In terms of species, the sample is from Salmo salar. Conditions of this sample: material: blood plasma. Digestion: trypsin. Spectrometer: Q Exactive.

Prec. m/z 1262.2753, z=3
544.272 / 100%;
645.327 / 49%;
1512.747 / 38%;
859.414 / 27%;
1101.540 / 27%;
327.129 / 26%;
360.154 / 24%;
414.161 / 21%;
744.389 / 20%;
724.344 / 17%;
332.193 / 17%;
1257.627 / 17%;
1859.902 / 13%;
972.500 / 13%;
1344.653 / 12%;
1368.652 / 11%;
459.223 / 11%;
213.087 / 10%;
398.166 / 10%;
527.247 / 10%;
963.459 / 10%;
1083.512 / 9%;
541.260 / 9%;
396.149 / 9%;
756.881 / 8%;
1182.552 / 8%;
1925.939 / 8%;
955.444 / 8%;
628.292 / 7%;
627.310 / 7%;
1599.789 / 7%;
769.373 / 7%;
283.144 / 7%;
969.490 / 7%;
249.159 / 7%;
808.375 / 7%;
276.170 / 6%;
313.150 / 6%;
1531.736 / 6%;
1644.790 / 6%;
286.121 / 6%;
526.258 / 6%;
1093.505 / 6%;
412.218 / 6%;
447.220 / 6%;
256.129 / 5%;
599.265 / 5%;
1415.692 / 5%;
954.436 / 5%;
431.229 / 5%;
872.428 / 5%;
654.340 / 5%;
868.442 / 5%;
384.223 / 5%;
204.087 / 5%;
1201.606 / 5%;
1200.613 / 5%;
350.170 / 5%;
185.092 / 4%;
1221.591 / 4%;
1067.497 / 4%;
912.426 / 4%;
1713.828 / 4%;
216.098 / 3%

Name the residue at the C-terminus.
Lysine, K.

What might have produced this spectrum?
YFKPGMPFDVSVYITNPDNSPASGVEIDVTPDNAK - high, 99%

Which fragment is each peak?
544.272 (y5); 645.327 (y6); 1512.747 (y15); 859.414 (y8); 1101.540 (y10); 327.129 (int. NPD); 360.154 (int. PFD); 414.161 (int. PDNS); 744.389 (y7); 724.344 (b6); 332.193 (y3); 1257.627 (y12); 1859.902 (b16); 972.500 (y9); 1344.653 (y13); 1368.652 (b12); 459.223 (int. PFDV); 213.087 (int. PD); 398.166 (int. PDNA); 527.247 (y5-NH3); 963.459 (y19++); 1083.512 (b9); 541.260 (int. PASGVE); 756.881 (y15++); 1182.552 (b10); 1925.939 (y19); 628.292 (y6-NH3); 627.310 (y6-H2O); 1599.789 (y16); 283.144 (a2); 276.170 (int. FK); 313.150 (int. TNP); 1531.736 (b13); 1644.790 (b14); 286.121 (int. PGM); 526.258 (y5-H2O); 1093.505 (b19++); 412.218 (int. PASGV); 447.220 (y4); 256.129 (int. SPA); 1415.692 (y14); 954.436 (y19-H2O++); 1201.606 (y11 iso1); 1200.613 (y11); 350.170 (int. SVY); 185.092 (int. SP); 1713.828 (y17); 216.098 (int. TN)

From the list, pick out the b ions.
b6, b9, b10, b12, b13, b14, b16 and b19.

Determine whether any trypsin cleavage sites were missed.
No missed cleavages.